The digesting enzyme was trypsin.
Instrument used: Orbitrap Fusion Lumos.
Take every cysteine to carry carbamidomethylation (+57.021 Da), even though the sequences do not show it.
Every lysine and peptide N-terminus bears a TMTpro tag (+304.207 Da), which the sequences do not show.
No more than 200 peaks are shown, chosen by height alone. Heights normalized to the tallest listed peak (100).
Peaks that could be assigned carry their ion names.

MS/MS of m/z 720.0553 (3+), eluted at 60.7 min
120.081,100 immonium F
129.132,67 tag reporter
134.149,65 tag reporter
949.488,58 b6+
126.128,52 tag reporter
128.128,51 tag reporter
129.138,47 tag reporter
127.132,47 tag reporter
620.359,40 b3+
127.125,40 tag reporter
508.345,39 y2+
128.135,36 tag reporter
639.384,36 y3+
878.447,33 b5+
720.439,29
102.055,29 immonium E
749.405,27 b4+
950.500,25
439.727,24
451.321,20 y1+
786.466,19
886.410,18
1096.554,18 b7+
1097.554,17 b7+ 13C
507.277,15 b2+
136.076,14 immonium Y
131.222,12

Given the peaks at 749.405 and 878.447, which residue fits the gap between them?
The gap amounts to 129.042; the matching residue is glutamate (E) at residue mass 129.043.

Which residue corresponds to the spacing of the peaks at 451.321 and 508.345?
The spacing comes out at 57.024. That corresponds to glycine (G), residue mass 57.021.

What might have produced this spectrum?
1. SDLEEAFLYFMGK (confidence 99%)

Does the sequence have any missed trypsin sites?
None present.